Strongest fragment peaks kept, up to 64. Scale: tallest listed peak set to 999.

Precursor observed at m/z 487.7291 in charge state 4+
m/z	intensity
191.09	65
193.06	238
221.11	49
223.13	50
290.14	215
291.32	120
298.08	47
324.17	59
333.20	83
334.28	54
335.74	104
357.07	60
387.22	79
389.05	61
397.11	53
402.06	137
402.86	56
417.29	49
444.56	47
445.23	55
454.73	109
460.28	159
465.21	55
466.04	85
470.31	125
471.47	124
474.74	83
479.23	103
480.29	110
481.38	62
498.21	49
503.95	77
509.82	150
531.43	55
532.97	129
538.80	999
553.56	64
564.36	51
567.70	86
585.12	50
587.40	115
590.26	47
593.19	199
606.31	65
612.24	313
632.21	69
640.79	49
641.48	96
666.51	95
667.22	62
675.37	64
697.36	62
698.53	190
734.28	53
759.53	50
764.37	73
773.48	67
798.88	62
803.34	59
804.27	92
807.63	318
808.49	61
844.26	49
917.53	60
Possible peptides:
  NGYSMN[Deamidated]HQVIHWFWK 50%
  NGYSMNHQ[Deamidated]VIHWFWK 30%
  N[Deamidated]GYSMNHQVIHWFWK 15%
The fragments leave the site open.
Protein: E3 ubiquitin-protein ligase NEDD4 (Nedd4, P46935)
Interpreted peaks (top candidate): 333.20 (y2); 480.29 (y3); 666.51 (y4); 803.34 (y5); 698.53 (y10++); 466.04 (y10+++); 509.82 (y11+++); 807.63 (y12++); 538.80 (y12+++); 593.19 (y13+++); 917.53 (y14++); 612.24 (y14+++)

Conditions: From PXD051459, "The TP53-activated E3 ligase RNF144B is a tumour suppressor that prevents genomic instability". Origin (species): Mus musculus. The sample: material: oncogene-expressing (E1A, HRas G12V) mouse embryonic fibroblasts; genotype: control shRNA (Renilla); medium: DMEM with 10% FBS. Enzymatic digestion was performed using trypsin. Which instrument and fragmentation? Orbitrap Eclipse and HCD. MS2 resolution: low (0.5 m/z tolerance).